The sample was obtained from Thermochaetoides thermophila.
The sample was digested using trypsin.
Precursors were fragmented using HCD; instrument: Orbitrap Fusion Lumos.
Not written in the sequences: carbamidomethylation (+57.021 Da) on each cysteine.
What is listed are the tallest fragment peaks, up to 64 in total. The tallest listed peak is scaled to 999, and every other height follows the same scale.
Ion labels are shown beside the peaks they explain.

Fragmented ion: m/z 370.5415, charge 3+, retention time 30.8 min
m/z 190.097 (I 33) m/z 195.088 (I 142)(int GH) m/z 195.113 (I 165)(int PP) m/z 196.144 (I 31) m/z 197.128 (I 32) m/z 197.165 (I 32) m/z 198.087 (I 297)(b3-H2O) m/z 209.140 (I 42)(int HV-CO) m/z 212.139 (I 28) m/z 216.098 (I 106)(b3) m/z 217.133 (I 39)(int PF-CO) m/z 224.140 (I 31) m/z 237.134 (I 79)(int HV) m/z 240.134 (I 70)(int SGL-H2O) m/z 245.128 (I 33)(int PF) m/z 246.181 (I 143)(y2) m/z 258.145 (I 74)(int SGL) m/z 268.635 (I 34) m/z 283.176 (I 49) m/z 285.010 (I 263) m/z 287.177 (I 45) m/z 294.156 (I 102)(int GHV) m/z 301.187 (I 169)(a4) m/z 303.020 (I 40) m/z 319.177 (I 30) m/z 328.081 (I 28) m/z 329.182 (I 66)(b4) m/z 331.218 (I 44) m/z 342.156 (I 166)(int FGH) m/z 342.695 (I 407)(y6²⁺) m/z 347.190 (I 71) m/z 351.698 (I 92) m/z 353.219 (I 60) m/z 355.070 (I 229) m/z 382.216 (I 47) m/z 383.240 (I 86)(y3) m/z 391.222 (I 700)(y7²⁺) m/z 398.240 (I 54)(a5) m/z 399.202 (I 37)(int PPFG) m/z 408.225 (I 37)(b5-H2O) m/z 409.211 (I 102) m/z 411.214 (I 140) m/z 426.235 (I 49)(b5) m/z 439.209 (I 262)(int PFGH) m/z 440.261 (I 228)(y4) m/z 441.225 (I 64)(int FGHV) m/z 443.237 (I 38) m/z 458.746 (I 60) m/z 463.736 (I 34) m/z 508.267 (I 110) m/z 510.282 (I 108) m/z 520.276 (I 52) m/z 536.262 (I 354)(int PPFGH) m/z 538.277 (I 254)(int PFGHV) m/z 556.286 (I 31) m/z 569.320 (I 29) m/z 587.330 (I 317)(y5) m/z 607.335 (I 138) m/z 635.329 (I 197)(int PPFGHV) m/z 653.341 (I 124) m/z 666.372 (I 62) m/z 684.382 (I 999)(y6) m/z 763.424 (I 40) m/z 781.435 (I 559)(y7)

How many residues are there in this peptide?
11 amino acid residues.

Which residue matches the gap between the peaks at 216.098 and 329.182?
They sit 113.084 apart, and that matches leucine or isoleucine (L/I) (residue mass 113.084).

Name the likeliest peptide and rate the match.
ASGLPPFGHVK
Chance of being right: 0.99